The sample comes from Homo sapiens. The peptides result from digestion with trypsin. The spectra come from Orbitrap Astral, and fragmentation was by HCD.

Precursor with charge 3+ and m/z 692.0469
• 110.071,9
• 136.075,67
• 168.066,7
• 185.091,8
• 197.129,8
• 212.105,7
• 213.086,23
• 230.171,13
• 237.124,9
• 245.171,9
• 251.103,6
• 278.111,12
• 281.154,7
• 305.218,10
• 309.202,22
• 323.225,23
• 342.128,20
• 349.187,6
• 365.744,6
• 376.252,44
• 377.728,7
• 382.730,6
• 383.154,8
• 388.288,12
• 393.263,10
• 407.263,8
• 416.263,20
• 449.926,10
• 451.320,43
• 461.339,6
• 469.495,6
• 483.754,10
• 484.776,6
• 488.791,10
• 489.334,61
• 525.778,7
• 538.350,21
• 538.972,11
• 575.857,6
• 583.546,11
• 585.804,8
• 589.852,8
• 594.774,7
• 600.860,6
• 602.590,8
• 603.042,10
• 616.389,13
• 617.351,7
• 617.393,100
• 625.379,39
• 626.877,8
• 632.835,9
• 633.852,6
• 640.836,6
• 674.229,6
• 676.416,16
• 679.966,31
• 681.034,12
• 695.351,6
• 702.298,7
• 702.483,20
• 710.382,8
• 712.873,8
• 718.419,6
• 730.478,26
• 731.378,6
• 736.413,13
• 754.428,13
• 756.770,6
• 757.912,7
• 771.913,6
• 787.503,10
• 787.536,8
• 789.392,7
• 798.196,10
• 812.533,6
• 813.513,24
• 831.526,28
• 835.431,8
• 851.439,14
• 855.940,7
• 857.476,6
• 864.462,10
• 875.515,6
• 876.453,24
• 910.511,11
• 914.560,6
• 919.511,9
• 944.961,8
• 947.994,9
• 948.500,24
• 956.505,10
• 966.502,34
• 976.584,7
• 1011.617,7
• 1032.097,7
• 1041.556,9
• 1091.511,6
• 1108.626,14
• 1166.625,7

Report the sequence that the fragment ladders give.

The 3+ precursor ion, m/z 692.0469, has neutral mass 2073.119 Da.

y ladder from the C-terminus, baseline water + proton = 19.018:
y1 451.320: +432.302 = K(+304.21)
y2 538.350: +87.030 = S
y3 625.379: +87.029 = S
y4 754.428: +129.049 = E
y6 966.502: +212.074 = maybe D + P; order not shown
Between the last y ion and the whole peptide (MH+): 1107.62 = an unresolved gap

b series, N-terminal end first, starting from the mass of a proton (1.007):
b1 376.252: +375.245 = A with the terminal +304.21
b2 489.334: +113.082 = L/I
b3 617.393: +128.059 = Q
b4 730.478: +113.085 = L/I
b5 831.526: +101.048 = T
b7 1108.626: +277.100 = maybe N + Y; order not shown

That gives [TMTpro]-ALQLT<gap 277.100><gap 212.074>ESSK[TMTpro]; these steps do not settle the rest. I and L are not distinguished.

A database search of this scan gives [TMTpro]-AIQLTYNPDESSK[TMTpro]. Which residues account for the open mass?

YN weighs 277.106, for the gap of 277.100.
PD weighs 212.080, for the gap of 212.074.
The peptide's calculated mass is 2073.124 Da.

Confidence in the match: firm, 99%
Ions assigned: immonium Y at 136.075, internal-PD-CO at 185.091, internal-PD at 213.086, internal-YN at 278.111, internal-PDE at 342.128, b1 at 376.252, y1 at 451.320, a2 at 461.339, y6 2+ at 483.754, b2 at 489.334, y2 at 538.350, b3 at 617.393, y3 at 625.379, a4 at 702.483, b4 at 730.478, y4-H2O at 736.413, y4 at 754.428, b5-H2O at 813.513, b5 at 831.526, y5-H2O at 851.439, y6-H2O at 948.500, y6 at 966.502, b6-H2O at 976.584, b7 at 1108.626